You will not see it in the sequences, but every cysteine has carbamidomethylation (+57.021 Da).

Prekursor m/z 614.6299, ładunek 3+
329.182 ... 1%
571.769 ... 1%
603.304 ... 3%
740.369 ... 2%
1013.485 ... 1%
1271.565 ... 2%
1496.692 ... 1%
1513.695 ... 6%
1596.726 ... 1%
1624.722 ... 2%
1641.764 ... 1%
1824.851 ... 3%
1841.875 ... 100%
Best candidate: K[Lactyl]QELEEICHDLEAR (strong)
PTMs: lactylation on K1 | Molecular formula: C76H124N22O29S | Error: +2.9 ppm | Matched intensity: 98% | Cleavages seen: 8 of 13 | From protein: Myosin-9 (Myh9, Q8VDD5) | Location: 910-923 | Observed mass: 1840.868 Da | Order taken from the database: E3-L4, I7-C8, D10-E12, A13-R14
Assignments: 603.304 [y5]; 740.369 [y6]; 1013.485 [y8]; 571.769 [y9++]; 1271.565 [y10]; 1513.695 [y12]; 1641.764 [y13]; 329.182 [b2]; 1596.726 [b12]; 1496.692 [y12-NH3]; 1624.722 [y13-NH3]; 1841.875 [precursor]

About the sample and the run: Material from Mus musculus was analysed. Sample details: material: kidney. Protease: trypsin. These spectra were measured on timsTOF Pro. The software merged each recognised isotope cluster into one peak at charge 1.